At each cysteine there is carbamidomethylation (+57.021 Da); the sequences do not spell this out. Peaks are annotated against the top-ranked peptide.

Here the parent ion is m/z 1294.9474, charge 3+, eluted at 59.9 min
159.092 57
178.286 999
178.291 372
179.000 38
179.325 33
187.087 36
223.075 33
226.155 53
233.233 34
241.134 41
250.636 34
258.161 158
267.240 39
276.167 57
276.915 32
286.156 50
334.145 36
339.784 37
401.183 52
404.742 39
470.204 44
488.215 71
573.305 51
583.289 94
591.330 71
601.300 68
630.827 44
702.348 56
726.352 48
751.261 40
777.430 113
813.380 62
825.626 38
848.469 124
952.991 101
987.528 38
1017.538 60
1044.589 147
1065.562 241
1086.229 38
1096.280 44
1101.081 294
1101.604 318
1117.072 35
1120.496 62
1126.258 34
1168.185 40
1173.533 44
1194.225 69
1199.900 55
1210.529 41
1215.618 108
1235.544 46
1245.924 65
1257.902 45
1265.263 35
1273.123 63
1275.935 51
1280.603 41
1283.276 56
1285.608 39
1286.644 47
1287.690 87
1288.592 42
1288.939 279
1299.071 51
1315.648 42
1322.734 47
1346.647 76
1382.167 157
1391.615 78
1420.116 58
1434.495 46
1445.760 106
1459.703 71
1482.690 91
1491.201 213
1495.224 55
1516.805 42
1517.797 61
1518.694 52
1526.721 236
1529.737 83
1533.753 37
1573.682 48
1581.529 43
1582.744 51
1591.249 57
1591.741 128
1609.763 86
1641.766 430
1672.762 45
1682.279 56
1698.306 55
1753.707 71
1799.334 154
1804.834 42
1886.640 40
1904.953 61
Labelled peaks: 276.167 [y2 +TR] | 591.330 [y5 +AMI] | 777.430 [y7 +SV] | 848.469 [y8 +A] | 1044.589 [y10 +PV] | 1101.604 [y11 +G] | 1287.690 [y12 +W] | 1445.760 [y14 +GT] | 1516.805 [y15 +A] | 952.991 [y18++ +PYQ] | 1065.562 [y20++ +PK] | 1101.081 [y21++ +A] | 1215.618 [y23++ +ND] | 1273.123 [y24++ +D] | 1346.647 [y25++ +M[+15.9949]] | 1382.167 [y26++ +A] | 1491.201 [y27++ +W[+31.9898]] | 1526.721 [y28++ +A] | 1591.249 [y29++ +E] | 1641.766 [y30++ +T] | 1698.306 [y31++ +I] | 1799.334 [y33++ +DS] | 1199.900 [y33+++] | 286.156 [b2 +WV] | 401.183 [b3 +D] | 488.215 [b4 +S] | 601.300 [b5 +I] | 702.348 [b6 +T] | 1120.496 [b9 +EAW[+31.9898]] | 1753.707 [b15] | 1391.615 [b24++] | 1420.116 [b25++ +G] | 1682.279 [b31++] | 1482.690 [y27-NH3++] | 1609.763 [y30-CH4SO++] | 470.204 [b4-H2O] | 583.289 [b5-H2O] | 813.380 [b7-H2O] | 1173.533 [b10-H2O] | 1210.529 [b21-H2O++] | 258.161 [a2] | 573.305 [a5] | 1288.939 [precursor-H2O+++] | 226.155 [int. PK] | 159.092 [W immonium] | 1517.797 [y15 iso1] | 1591.741 [y29++ iso1]
Peptide: WVDSITEAW[+31.9898]AM[+15.9949]DNDAPKPYQAGTWGPVASVAMITR [90%]
Monoisotopic mass: 3881.8029 Da
Error: +4.5 ppm
Share of listed intensity explained: 59%
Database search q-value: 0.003
Source protein: Glucose-6-phosphate 1-dehydrogenase (zwf, Q8XCJ6)
Species: Escherichia coli
Stretches of unproven order: W1-V2, N13-D14, P16-K17, P18-Q20, G22-T23, P26-V27, S29-V30, M32-I33, T34-R35

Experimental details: The biological material was derived from Escherichia coli. Experimental condition: fraction: peptide SEC fraction 6. The proteins had been digested by trypsin. Spectra were recorded on Orbitrap Fusion Lumos using HCD fragmentation.